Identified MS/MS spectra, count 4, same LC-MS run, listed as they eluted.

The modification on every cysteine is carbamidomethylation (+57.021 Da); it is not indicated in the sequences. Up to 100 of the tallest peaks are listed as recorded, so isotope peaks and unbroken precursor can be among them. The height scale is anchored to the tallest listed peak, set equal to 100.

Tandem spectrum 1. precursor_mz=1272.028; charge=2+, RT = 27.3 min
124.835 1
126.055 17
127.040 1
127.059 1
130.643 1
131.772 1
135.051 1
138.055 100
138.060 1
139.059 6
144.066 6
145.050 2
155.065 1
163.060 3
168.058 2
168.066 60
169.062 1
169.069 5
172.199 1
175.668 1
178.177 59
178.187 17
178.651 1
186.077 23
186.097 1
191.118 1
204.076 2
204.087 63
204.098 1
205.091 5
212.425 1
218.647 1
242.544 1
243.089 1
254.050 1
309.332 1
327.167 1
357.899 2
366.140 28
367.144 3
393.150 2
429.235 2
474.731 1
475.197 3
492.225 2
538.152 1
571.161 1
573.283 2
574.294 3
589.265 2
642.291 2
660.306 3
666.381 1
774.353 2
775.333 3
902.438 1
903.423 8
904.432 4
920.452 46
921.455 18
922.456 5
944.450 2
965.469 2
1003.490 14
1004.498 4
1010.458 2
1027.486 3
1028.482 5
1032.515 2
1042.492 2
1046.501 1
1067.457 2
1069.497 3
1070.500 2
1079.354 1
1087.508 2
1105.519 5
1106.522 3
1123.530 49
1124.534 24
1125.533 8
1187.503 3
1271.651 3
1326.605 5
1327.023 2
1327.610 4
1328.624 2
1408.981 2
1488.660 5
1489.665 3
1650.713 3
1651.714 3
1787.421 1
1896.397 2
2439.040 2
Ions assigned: y4 (492.225) | b4 (429.235) | b5 +C (589.265) | b6 +A (660.306) | b7 +N (774.353) | y4-NH3 (475.197) | b6-H2O (642.291) | HexNAc fragment (138.055) | HexNAc fragment (144.066) | HexNAc-2H2O (168.066) | HexNAc-H2O (186.077) | HexNAc (204.087) | HexHexNAc (366.140) | Y0 (920.452) | Y1 (1123.530) | Y2 (1326.605) | Y3 (1488.660) | Y4 (1650.713) | HexNAc fragment M+1 (139.059) | HexNAc-2H2O M+1 (169.069) | HexNAc M+1 (205.091) | HexHexNAc M+1 (367.144) | Y0 M+1 (921.455) | Y0 M+2 (922.456) | Y1 M+1 (1124.534) | Y1 M+2 (1125.533) | Y2 M+1 (1327.610) | Y2 M+2 (1328.624) | Y3 M+1 (1489.665) | Y4 M+1 (1651.714)
Proposed peptides:
1. LSVECAN(+1622.58)K, probability 90%
Calculated monoisotopic mass: 2542.0249 Da; Bond coverage: 4 of 7

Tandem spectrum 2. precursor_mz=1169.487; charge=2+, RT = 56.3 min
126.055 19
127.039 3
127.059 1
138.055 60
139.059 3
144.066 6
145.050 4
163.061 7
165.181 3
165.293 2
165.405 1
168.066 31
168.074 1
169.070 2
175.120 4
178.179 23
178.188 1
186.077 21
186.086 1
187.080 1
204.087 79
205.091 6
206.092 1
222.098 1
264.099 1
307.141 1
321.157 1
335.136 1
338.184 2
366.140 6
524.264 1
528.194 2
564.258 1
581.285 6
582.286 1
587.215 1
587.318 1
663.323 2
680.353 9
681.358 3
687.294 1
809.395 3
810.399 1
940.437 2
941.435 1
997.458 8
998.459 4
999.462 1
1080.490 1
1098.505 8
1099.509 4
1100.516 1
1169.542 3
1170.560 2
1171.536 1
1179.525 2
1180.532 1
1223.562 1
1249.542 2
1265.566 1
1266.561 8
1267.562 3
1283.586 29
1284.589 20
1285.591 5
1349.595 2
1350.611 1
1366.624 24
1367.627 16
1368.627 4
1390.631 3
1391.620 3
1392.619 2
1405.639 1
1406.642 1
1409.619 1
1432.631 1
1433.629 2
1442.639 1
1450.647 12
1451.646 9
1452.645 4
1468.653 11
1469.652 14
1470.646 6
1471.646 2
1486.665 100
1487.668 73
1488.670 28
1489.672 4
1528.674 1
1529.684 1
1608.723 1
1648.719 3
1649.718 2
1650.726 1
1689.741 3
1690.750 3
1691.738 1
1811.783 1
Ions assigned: y1 +R (175.120) | y2 +Y (338.184) | y3 +W (524.264) | y4 +G (581.285) | y5 +V (680.353) | y6 +E (809.395) | y7 +M (940.437) | y8 +G (997.458) | y9 +T (1098.505) | y2-NH3 (321.157) | y4-NH3 (564.258) | y5-NH3 (663.323) | y9-H2O (1080.490) | HexNAc fragment (138.055) | HexNAc fragment (144.066) | HexNAc-2H2O (168.066) | HexNAc-H2O (186.077) | HexNAc (204.087) | HexHexNAc (366.140) | Hex2HexNAc (528.194) | Y0 (1283.586) | Y1 (1486.665) | Y2 (1689.741) | HexNAc fragment M+1 (139.059) | HexNAc-2H2O M+1 (169.070) | HexNAc-H2O M+1 (187.080) | HexNAc M+1 (205.091) | HexNAc M+2 (206.092) | y4 M+1 (582.286) | y5 M+1 (681.358) | y6 M+1 (810.399) | y7 M+1 (941.435) | y8 M+1 (998.459) | y8 M+2 (999.462) | y9 M+1 (1099.509) | y9 M+2 (1100.516) | Y0 M+1 (1284.589) | Y0 M+2 (1285.591) | Y1 M+1 (1487.668) | Y1 M+2 (1488.670) | Y1 M+3 (1489.672) | Y2 M+1 (1690.750)
Proposed peptides:
1. N(+1054.37)ATGMEVGWYR, probability 90%
Calculated monoisotopic mass: 2336.9465 Da; Bond coverage: 9 of 10

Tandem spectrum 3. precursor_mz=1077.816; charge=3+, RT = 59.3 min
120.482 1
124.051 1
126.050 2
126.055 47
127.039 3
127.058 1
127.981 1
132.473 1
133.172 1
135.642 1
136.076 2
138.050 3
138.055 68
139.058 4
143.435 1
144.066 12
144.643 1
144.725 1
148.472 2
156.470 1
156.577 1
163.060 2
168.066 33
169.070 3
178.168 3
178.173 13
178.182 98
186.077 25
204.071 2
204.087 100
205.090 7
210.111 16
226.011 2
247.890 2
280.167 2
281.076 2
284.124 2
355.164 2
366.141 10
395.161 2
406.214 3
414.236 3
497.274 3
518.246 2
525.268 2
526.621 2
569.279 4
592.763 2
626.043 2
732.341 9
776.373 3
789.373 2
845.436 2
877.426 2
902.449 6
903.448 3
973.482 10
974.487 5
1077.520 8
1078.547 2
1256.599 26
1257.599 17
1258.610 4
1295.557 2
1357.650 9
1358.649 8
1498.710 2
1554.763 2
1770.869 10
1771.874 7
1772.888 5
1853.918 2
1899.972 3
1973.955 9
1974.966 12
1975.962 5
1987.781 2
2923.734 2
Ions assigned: y3 +CVK (406.214) | y4 +Y (569.279) | y5 +Y (732.341) | y7 +GI (902.449) | y8 +A (973.482) | y11 +PAD (1256.599) | y12 +T (1357.650) | b4 (414.236) | b5-H2O (497.274) | HexNAc fragment (138.055) | HexNAc fragment (144.066) | HexNAc-2H2O (168.066) | HexNAc-H2O (186.077) | HexNAc (204.087) | HexHexNAc (366.141) | Y0 (1770.869) | Y1 (1973.955) | internal PAD (284.124) | internal PADA (355.164) | internal PADAGI (525.268) | imm Y (136.076) | HexNAc fragment M+1 (139.058) | HexNAc-2H2O M+1 (169.070) | HexNAc M+1 (205.090) | y7 M+1 (903.448) | y8 M+1 (974.487) | y11 M+1 (1257.599) | y11 M+2 (1258.610) | y12 M+1 (1358.649) | Y0 M+1 (1771.874) | Y0 M+2 (1772.888) | Y1 M+1 (1974.966) | Y1 M+2 (1975.962)
Proposed peptides:
1. ISNVTPADAGIYYCVK, glycosylated (about 1461 Da of glycan, composition uncertain), probability 90%

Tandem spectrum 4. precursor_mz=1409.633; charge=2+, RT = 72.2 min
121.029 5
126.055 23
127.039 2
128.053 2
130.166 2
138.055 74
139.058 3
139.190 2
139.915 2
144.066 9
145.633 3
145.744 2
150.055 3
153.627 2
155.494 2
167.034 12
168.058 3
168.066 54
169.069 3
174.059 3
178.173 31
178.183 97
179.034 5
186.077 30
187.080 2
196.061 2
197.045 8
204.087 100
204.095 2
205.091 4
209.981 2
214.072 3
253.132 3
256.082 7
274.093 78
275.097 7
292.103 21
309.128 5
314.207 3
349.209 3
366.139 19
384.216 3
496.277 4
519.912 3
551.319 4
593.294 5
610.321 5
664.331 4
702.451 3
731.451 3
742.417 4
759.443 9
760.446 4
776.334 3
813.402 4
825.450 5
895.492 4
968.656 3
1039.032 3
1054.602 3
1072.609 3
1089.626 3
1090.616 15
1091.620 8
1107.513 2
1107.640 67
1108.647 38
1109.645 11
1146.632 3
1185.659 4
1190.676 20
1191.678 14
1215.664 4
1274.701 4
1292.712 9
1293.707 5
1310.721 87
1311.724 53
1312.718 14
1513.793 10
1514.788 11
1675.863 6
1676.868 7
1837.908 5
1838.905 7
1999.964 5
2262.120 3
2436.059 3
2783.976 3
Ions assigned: y3 +TTK (349.209) | y4 +F (496.277) | y5 +N (610.321) | y8 +TLA (895.492) | b3 +VLT (314.207) | b7 (759.443) | y5-NH3 (593.294) | y6-NH3 (664.331) | b7-NH3 (742.417) | a7 (731.451) | HexNAc fragment (138.055) | HexNAc fragment (144.066) | HexNAc-2H2O (168.066) | HexNAc-H2O (186.077) | HexNAc (204.087) | NeuAc-H2O (274.093) | NeuAc (292.103) | HexHexNAc (366.139) | Y0 (1107.640) | Y1 (1310.721) | Y2 (1513.793) | Y3 (1675.863) | Y4 (1837.908) | Y5 (1999.964) | HexNAc fragment M+1 (139.058) | HexNAc-2H2O M+1 (169.069) | HexNAc-H2O M+1 (187.080) | HexNAc M+1 (205.091) | NeuAc-H2O M+1 (275.097) | b7 M+1 (760.446) | Y0 M+1 (1108.647) | Y0 M+2 (1109.645) | Y1 M+1 (1311.724) | Y1 M+2 (1312.718) | Y2 M+1 (1514.788) | Y3 M+1 (1676.868) | Y4 M+1 (1838.905)
Proposed peptides:
1. VLTLANFTTK carrying about 1711 Da of N-glycan of unsettled composition, probability 90%

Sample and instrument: Proteins reduced (DTT), alkylated (iodoacetamide), trypsin digested twice, desalted on C18/HLB; intact glycopeptides enriched by Oasis MAX and/or ZIC-HILIC in different orders; some treated with exoglycosidases; LC-MS/MS on Orbitrap Fusion Lumos with stepped collision energy. Conditions of this sample: organism: Mus musculus; material: brain; treatment: fucosidase. The peptides come from proteins digested with trypsin. Instrument and fragmentation method: Orbitrap Fusion Lumos, HCD.